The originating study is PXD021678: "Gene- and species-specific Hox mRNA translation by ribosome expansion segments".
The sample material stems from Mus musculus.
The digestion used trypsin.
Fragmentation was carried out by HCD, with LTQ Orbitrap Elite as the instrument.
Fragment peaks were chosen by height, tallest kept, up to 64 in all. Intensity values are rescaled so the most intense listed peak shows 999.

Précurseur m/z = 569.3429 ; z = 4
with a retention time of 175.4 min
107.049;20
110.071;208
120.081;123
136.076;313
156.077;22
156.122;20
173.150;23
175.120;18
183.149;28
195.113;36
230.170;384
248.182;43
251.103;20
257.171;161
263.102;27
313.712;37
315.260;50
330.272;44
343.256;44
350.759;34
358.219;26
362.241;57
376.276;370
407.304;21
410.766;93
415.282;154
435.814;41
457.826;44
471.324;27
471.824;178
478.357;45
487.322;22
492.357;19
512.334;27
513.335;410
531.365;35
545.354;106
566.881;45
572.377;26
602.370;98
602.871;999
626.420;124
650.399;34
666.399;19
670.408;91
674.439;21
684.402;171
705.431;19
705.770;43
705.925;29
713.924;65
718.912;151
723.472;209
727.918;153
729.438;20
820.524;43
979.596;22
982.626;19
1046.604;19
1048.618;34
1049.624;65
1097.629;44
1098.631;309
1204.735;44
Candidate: [TMT6plex]-LK[TMT6plex]ELFDYSPPLHK[TMT6plex]
Confidence: 99%
PTMs: a TMT 6/10/11-plex tag on the N-terminus, a TMT 6/10/11-plex tag on K2 and a TMT 6/10/11-plex tag on K13
Molecular formula: C100[13C]12H175N20[15N]3O26
Theoretical neutral mass: 2273.3392 Da
Precursor mass error: +1.4 ppm
Intensity explained: 75%
Backbone bonds with an ion: 12 of 12
Source protein: Bcl-2-associated transcription factor 1 (Bclaf1, Q8K019)
Taxon: Mus musculus
Observed mass: 2273.342 Da
Order taken from the database: none
Labelled peaks: 376.276: y1, 513.335: y2, 257.171: y2²⁺, 626.420: y3, 313.712: y3²⁺, 723.472: y4, 362.241: y4²⁺, 820.524: y5, 410.766: y5²⁺, 343.256: b1, 350.759: b2²⁺, 415.282: b3²⁺, 471.824: b4²⁺, 545.354: b5²⁺, 1204.735: b6, 602.871: b6²⁺, 684.402: b7²⁺, 727.918: b8²⁺, 718.912: b8-H2O²⁺, 315.260: a1, 195.113: int(PP), 251.103: int(YS), 263.102: int(FD), 110.071: immonium H, 120.081: immonium F, 136.076: immonium Y, 230.170: tag ion